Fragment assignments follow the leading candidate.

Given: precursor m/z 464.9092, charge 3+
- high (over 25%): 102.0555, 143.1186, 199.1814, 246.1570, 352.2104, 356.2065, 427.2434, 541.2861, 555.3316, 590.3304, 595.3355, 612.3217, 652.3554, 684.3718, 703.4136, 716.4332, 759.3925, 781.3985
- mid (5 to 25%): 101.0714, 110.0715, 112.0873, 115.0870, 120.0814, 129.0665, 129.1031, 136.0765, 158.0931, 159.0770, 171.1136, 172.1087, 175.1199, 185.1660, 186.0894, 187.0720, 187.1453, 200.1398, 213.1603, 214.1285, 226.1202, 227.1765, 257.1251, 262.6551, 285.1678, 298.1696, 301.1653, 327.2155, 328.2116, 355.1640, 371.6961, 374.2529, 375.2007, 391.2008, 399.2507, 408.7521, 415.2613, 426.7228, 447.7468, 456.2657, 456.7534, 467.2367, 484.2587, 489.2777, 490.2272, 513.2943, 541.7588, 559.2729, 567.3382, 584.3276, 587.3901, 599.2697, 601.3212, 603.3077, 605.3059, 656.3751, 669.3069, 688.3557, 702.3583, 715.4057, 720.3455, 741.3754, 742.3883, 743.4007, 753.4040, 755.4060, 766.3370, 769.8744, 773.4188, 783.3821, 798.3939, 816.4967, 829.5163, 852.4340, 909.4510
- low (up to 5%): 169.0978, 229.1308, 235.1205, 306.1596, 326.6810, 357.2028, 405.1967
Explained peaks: none made
Potential peptides: none found
Neutral mass: 1391.706 Da

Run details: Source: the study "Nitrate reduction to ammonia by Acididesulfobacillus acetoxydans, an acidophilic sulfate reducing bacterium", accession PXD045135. The sample material stems from Acididesulfobacillus acetoxydans. The digestion used trypsin. The instrument was Orbitrap Exploris 480, and the fragmentation method was HCD.